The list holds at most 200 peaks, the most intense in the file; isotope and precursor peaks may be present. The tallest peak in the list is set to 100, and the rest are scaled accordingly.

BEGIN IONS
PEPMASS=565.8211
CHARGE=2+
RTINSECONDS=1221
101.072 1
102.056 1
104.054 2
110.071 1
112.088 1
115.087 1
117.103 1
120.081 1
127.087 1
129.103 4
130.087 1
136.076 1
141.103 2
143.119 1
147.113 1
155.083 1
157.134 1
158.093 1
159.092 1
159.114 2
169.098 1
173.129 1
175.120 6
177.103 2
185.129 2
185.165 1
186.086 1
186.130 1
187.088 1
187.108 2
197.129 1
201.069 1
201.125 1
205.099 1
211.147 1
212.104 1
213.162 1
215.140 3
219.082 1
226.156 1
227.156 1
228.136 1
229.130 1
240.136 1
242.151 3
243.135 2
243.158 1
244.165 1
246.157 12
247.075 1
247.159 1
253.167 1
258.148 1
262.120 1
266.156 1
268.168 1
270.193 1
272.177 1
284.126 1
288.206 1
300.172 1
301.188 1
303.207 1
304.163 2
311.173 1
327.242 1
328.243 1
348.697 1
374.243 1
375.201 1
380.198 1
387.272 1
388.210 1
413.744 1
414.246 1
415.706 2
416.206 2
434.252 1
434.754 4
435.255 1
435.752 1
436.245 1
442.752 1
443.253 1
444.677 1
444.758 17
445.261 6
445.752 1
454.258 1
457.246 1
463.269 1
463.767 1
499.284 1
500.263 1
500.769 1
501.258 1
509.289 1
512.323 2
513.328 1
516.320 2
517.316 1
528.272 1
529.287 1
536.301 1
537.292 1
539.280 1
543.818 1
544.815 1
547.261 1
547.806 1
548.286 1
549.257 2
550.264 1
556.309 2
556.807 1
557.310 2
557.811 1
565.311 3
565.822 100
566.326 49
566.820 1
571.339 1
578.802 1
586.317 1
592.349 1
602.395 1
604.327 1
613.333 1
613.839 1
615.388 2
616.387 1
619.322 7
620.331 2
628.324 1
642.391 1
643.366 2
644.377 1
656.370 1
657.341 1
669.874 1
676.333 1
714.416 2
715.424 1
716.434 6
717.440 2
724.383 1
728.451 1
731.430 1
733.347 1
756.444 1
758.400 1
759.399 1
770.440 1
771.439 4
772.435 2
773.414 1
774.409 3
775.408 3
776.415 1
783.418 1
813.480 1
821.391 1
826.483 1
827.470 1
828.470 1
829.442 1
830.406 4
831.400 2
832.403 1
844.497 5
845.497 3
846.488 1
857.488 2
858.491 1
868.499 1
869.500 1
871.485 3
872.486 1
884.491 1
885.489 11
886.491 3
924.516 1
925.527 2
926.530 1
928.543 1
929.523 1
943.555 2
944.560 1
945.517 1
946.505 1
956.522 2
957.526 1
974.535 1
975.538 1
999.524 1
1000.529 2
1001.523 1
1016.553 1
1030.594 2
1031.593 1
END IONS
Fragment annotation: 102.056 = imm E; 112.088 = imm R-NH3; 120.081 = imm F; 158.093 = y1-NH3; 175.120 = y1; 215.140 = a2; 229.130 = y2-NH3; 243.135 = b2; 246.157 = y2; 247.159 = y2+i; 270.193 = int LR; 375.201 = y3; 436.245 = y7-NH3^2; 444.758 = y7^2; 445.261 = y7^2+i; 512.323 = b4; 513.328 = b4+i; 557.310 = precursor-NH3^2; 557.811 = precursor-NH3^2+i; 565.822 = precursor^2; 566.326 = precursor^2+i; 592.349 = b5-NH3; 619.322 = y5; 620.331 = y5+i; 728.451 = a6; 756.444 = b6; 758.400 = y6-NH3; 759.399 = y6-NH3+i; 857.488 = a7; 858.491 = a7+i; 871.485 = y7-NH3; 872.486 = y7-NH3+i; 885.489 = b7; 886.491 = b7+i; 956.522 = b8; 957.526 = b8+i; 1000.529 = y8-NH3; 1001.523 = y8-NH3+i
Hits:
  LELRPFEAR: 0.99
Modified residues: none | Explained intensity: 59% | Backbone bonds with an ion: 5 of 8 | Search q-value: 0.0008 | Taxon: Acididesulfobacillus acetoxydans
Further peaks fit a co-eluting peptide: VSVQTVEVIR (2+, m/z 565.33): 187.108 = b2; 288.206 = y2; 387.272 = y3; 516.320 = y4; 615.388 = y5; 716.434 = y6; 844.497 = y7; 943.555 = y8; 1030.594 = y9

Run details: Species of origin: Acididesulfobacillus acetoxydans. The sample: strain: DSM 29876; material: cells; medium: anoxic basal medium with glycerol and yeast extract; time: mid-exponential phase; treatment: nitrate as electron acceptor (20 mM nitrate). Peptides were generated by digestion with trypsin. Note that the data were acquired on Orbitrap Exploris 480 with HCD fragmentation.